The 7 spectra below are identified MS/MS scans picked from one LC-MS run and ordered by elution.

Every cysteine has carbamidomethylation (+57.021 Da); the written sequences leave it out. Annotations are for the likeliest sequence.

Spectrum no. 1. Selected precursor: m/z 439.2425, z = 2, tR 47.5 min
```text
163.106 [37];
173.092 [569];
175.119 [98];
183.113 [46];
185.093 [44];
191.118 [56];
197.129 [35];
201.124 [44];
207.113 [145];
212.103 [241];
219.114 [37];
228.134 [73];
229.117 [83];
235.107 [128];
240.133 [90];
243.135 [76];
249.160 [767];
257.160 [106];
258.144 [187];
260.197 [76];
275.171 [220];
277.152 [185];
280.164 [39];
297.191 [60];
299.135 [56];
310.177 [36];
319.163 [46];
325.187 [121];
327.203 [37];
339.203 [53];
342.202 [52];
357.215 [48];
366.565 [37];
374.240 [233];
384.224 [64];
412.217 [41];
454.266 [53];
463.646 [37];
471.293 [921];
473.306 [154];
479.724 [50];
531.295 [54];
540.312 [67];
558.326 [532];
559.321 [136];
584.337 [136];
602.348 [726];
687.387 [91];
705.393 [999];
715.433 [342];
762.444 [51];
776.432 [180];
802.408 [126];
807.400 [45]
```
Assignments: y2 = 260.197; y3 = 374.240; y4 = 471.293; y5 = 558.326; y6 = 705.393; y7 = 776.432; b2 = 173.092; y3-17 = 357.215; y4-17 = 454.266; y5-18 = 540.312; y6-18 = 687.387; int(SP) = 185.093; int(AF-28) = 191.118; int(FS-28) = 207.113; int(PN) = 212.103; int(AF) = 219.114; int(NI) = 228.134; int(FS) = 235.107; int(SPN) = 299.135; int(PNI) = 325.187; int(SPNI) = 412.217
Possible identities: {"TAFSPNIK": "99%"}

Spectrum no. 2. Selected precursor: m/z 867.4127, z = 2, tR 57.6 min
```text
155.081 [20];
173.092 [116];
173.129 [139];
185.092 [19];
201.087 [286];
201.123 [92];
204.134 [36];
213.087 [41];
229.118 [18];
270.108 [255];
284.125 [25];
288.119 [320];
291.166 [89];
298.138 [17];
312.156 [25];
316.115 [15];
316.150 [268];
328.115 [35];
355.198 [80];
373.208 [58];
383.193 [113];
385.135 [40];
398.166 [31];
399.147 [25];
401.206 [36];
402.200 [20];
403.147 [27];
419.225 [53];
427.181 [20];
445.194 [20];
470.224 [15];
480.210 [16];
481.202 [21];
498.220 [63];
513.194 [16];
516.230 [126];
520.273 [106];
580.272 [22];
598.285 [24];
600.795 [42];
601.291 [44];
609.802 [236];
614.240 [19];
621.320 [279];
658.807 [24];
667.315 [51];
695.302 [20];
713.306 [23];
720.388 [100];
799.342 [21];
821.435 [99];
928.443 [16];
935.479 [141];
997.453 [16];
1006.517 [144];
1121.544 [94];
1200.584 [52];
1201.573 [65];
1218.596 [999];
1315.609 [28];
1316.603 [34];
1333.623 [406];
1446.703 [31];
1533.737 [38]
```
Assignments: y2 = 204.134; y3 = 291.166; y4 = 419.225; y5 = 520.273; y6 = 621.320; y7 = 720.388; y8 = 821.435; y9 = 935.479; y10 = 1006.517; y11 = 1121.544; y12 = 1218.596; y12(2+) = 609.802; y13 = 1333.623; y13(2+) = 667.315; y14 = 1446.703; y15 = 1533.737; b2 = 201.087; b3 = 288.119; b4 = 401.206; b5 = 516.230; b8 = 799.342; b13 = 1315.609; y4-17 = 402.200; y12-18 = 1200.584; y12-17 = 1201.573; y12-18(2+) = 600.795; y12-17(2+) = 601.291; y13-17 = 1316.603; y13-17(2+) = 658.807; b3-18 = 270.108; b4-18 = 383.193; b5-18 = 498.220; a2 = 173.092; a4 = 373.208; int(SI-28) = 173.129; int(DP-28) = 185.092; int(SI) = 201.123; int(DP) = 213.087; int(ID) = 229.118; int(PDA) = 284.125; int(SID-18) = 298.138; int(SID) = 316.150; int(DPD) = 328.115; int(PDAN) = 398.166; int(ESID) = 445.194; int(PDANTV) = 598.285
Possible identities: {"AESIDPDANTVTTQSGK": "99%"}

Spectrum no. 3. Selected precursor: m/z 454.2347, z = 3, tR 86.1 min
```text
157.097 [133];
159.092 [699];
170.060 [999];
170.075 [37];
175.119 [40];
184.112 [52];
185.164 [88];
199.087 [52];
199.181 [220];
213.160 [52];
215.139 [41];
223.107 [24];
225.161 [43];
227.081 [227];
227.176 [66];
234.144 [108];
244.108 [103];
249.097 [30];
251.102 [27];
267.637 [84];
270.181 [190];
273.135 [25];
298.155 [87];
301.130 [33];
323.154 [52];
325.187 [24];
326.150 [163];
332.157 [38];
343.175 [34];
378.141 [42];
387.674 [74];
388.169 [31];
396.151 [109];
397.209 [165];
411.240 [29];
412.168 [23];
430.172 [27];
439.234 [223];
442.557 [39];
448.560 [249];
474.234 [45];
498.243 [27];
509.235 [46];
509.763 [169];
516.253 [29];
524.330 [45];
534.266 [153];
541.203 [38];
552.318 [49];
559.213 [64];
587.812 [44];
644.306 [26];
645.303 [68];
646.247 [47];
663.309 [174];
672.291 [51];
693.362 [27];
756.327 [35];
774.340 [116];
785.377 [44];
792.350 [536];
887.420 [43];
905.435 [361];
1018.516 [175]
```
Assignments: y2 = 234.144; y3 = 397.209; y4 = 534.266; y4(2+) = 267.637; y5 = 663.309; y5(2+) = 332.157; y6 = 792.350; y7 = 905.435; y8 = 1018.516; y8(2+) = 509.763; y10(2+) = 587.812; b2 = 244.108; b3 = 343.175; y4-18 = 516.253; y5-18 = 645.303; y5-18(2+) = 323.154; y6-18 = 774.340; y6-18(2+) = 387.674; y6-17(2+) = 388.169; y7-18 = 887.420; precursor-17(3+) = 448.560; int(GV) = 157.097; int(VL-28) = 185.164; int(LI-28) = 199.181; int(VL) = 213.160; int(YS-28) = 223.107; int(LI) = 227.176; int(YS) = 251.102; int(GVL) = 270.181; int(HY-28) = 273.135; int(HY) = 301.130; int(EEH-18) = 378.141; int(EEH) = 396.151; int(EHY) = 430.172; int(IEEH) = 509.235; int(EEHY) = 559.213; immonium W = 159.092
Possible identities: {"WGVLIEEHYSK": "99%"}

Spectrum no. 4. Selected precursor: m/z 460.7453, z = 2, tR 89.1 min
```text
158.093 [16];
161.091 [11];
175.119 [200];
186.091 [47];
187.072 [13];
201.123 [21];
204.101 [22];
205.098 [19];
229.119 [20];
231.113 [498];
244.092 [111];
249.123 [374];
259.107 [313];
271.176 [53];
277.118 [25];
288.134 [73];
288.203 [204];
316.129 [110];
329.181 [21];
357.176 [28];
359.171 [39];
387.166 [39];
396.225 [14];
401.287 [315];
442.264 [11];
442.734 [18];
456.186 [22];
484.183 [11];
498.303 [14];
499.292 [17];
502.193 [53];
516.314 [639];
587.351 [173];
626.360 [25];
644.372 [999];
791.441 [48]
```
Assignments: y1 = 175.119; y2 = 288.203; y3 = 401.287; y4 = 516.314; y5 = 587.351; y6 = 644.372; y7 = 791.441; y7(2+) = 396.225; b2 = 277.118; y1-17 = 158.093; y2-17 = 271.176; y4-18 = 498.303; y4-17 = 499.292; y6-18 = 626.360; b2-18 = 259.107; b3-18 = 316.129; b4-18 = 387.166; b5-18 = 502.193; a2 = 249.123; int(AD) = 187.072; int(DI-28) = 201.123; int(FG) = 205.098; int(DI) = 229.119; int(GAD) = 244.092; int(GADI) = 357.176
Possible identities: {"EFGADILR": "99%"}

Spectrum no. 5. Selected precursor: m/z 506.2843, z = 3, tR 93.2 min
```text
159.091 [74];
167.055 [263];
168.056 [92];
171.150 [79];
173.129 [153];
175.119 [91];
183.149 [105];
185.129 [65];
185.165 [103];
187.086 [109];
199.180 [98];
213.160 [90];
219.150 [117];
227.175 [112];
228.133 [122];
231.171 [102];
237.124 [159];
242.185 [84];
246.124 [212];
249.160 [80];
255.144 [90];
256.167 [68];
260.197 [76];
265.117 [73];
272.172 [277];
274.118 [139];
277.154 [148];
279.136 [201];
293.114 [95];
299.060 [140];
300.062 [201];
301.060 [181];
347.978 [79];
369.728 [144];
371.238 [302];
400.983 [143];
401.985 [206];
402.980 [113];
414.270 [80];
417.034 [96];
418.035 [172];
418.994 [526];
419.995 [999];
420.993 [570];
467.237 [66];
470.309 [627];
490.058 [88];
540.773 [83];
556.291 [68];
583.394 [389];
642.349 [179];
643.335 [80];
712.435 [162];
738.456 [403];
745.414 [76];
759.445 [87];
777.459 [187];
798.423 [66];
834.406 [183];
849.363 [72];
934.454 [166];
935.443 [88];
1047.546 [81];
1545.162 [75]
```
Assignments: y1 = 175.119; y2 = 272.172; y3 = 371.238; y4 = 470.309; y5 = 583.394; y6 = 712.435; b2 = 242.185; b6 = 642.349; b8 = 934.454; b9 = 1047.546; y2-17 = 255.144
Possible identities: {"IKEDGVYEIVVPR": "99%"}

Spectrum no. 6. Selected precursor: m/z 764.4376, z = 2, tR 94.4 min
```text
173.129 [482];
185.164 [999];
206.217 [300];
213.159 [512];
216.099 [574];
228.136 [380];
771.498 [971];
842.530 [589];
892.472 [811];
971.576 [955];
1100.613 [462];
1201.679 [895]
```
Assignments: y7 = 771.498; y8 = 842.530; y9 = 971.576; y10 = 1100.613; y11 = 1201.679; b2 = 213.159; a2 = 185.164; int(NT) = 216.099; int(LN) = 228.136
Possible identities: {"VLNTEEAPTIVITK": "90%"}

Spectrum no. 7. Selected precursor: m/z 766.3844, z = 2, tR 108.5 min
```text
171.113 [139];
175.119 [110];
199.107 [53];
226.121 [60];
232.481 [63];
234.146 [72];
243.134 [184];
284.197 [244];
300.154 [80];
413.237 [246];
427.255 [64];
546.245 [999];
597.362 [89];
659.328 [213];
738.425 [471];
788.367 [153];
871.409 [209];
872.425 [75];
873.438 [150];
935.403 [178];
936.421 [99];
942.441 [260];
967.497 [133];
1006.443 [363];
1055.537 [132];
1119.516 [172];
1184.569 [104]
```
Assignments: y1 = 175.119; y4 = 546.245; y5 = 659.328; y6 = 788.367; y7 = 935.403; y8 = 1006.443; y9 = 1119.516; b2 = 171.113; b3 = 284.197; b4 = 413.237; b6 = 597.362; b8 = 873.438; y7-64 = 871.409; y8-64 = 942.441; y10-64 = 1184.569; int(LE) = 243.134; int(LELA) = 427.255
Possible identities: {"AVLELAM[Oxidation]EIPNCR": "99%"}

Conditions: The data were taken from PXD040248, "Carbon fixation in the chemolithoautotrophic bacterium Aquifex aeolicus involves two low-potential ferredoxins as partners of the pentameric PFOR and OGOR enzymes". Species of origin: Aquifex aeolicus. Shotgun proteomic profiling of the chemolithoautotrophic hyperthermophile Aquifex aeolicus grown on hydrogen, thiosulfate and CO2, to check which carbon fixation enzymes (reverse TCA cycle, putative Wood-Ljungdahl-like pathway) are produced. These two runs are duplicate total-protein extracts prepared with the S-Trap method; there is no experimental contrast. Conditions of this sample: strain: VF5; material: cells; medium: SME mineral medium with H2/CO2 and thiosulfate; time: late exponential phase; extract: soluble fraction. Protein cleavage by trypsin. Fragmentation was carried out by HCD, with Q Exactive as the instrument.